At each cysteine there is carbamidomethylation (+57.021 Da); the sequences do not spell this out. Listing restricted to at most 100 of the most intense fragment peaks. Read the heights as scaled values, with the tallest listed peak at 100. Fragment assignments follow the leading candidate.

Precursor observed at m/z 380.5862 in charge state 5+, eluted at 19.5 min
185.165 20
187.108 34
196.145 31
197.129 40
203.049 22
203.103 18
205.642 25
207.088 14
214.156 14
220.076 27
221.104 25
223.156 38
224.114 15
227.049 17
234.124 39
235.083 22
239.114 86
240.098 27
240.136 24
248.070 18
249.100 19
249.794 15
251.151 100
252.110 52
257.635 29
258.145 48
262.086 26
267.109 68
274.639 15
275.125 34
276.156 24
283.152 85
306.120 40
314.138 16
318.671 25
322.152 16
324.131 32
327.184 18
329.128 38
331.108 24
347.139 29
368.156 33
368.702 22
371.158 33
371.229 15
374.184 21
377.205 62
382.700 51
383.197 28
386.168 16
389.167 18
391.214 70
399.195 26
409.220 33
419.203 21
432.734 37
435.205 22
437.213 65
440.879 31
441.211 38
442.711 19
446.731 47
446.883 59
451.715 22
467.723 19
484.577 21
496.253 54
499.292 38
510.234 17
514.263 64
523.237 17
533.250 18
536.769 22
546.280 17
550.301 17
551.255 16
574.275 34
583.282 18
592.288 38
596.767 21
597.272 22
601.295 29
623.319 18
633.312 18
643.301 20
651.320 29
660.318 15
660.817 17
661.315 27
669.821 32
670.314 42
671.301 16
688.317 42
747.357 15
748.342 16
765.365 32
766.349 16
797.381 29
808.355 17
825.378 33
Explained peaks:
y4++ 257.635
y2-H2O+ 258.145
b2+ 262.086
y2+ 276.156
HEG-H2O internal 306.120
HEG internal 324.131
CSV-H2O internal 329.128
b3-H2O+ 331.108
CSV internal 347.139
HTE internal 368.156
y6-H2O++ 374.184
y3+ 377.205
HNH internal 389.167
LHEG internal 437.213
y7-H2O++ 442.711
y11+++ 446.883
y7++ 451.715
y12+++ 484.577
y4-H2O+ 496.253
y4+ 514.263
y9++ 536.769
y10-H2O++ 592.288
y10++ 601.295
y5-H2O+ 633.312
y5+ 651.320
y11-H2O++ 660.817
y11-H2O++ 13C 661.315
y11++ 669.821
y6-H2O+ 747.357
y6-NH3+ 748.342
y6+ 765.365
Sequence: TCSVLHEGLHNHHTEK [0.99]
PTMs: only the fixed ones; Formula: C79H123N27O26S; Calculated mass: 1897.8853 Da; Cleavages seen: 11 of 15

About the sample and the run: Digestion of the proteins employed trypsin. The measurements used Q Exactive as the mass spectrometer and HCD for fragmentation.